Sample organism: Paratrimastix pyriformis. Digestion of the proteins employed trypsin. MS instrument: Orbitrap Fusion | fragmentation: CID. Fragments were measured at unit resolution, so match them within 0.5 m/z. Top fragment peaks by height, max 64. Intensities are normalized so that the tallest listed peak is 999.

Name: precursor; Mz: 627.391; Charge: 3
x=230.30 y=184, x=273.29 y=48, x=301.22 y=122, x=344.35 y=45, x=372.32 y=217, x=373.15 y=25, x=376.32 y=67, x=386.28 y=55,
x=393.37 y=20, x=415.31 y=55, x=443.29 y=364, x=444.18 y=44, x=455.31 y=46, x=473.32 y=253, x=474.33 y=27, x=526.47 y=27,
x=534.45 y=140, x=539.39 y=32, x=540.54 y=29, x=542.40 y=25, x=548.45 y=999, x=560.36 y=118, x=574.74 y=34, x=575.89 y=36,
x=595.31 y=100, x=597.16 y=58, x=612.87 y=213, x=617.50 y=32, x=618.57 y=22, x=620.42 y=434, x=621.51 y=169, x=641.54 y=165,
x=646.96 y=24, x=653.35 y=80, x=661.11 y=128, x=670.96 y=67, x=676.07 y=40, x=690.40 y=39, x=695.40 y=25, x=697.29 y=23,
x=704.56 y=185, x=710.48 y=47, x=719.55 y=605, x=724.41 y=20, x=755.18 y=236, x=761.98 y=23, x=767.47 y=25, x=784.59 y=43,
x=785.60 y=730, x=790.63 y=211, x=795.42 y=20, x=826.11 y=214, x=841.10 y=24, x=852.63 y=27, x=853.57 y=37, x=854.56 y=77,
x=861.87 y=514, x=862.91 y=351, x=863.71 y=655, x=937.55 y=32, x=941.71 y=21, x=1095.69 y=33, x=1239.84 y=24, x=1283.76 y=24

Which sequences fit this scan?
[TMT6plex]-AAAPTPK[TMT6plex]PQSPK[TMT6plex], 99%

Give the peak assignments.
273.29,a1
301.22,b1
344.35,a2
372.32,b2
373.15,b2 M+1
376.32,y1
393.37,y5^2
415.31,a3
443.29,b3
444.18,b3 M+1
455.31,y2-H2O
473.32,y2
474.33,y2 M+1
539.39,b7-H2O^2
542.40,y3-H2O
548.45,b7^2
560.36,y3
620.42,y7^2
641.54,b5
661.11,b9^2
670.96,y8^2
695.40,b10-H2O^2
704.56,b10^2
719.55,y9^2
755.18,y10^2
767.47,y5-H2O
785.60,y5
790.63,y11^2
1095.69,b7
1239.84,y7

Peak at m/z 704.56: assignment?
m/z 704.56 is assigned as b10^2, that is, the first 10 residues (AAAPTPKPQS), charge 2+.

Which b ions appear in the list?
b1, b2, b3, b5, b7, b9 and b10.

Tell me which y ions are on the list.
y1, y2, y3, y5, y7, y8, y9, y10 and y11.